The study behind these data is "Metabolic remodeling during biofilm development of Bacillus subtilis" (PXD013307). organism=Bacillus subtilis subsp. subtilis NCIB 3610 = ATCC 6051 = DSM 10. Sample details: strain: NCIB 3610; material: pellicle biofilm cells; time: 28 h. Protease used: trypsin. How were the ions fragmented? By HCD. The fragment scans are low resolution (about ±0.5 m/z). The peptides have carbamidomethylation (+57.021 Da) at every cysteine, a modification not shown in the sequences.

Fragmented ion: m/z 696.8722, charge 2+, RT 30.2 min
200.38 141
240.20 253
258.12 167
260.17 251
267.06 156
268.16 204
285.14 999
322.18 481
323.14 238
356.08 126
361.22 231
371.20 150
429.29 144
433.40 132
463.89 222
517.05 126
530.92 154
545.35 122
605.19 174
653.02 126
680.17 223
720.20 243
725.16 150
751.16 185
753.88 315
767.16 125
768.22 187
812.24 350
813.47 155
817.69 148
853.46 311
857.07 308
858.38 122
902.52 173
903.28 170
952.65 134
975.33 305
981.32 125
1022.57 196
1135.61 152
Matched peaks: b2-H2O at 240.20, b2 at 258.12, y2 at 260.17, b3 at 371.20, y4 at 517.05, y5 at 680.17, y6 at 751.16, b8-H2O at 858.38, y9 at 1022.57, y10 at 1135.61
Assignment: KELAEAAYEQLK
Assignment confidence: very strong, 99%
Elemental formula: C62H101N15O21; Error: +0.1 ppm; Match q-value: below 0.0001; Organism: Bacillus subtilis; Observed mass: 1391.730 Da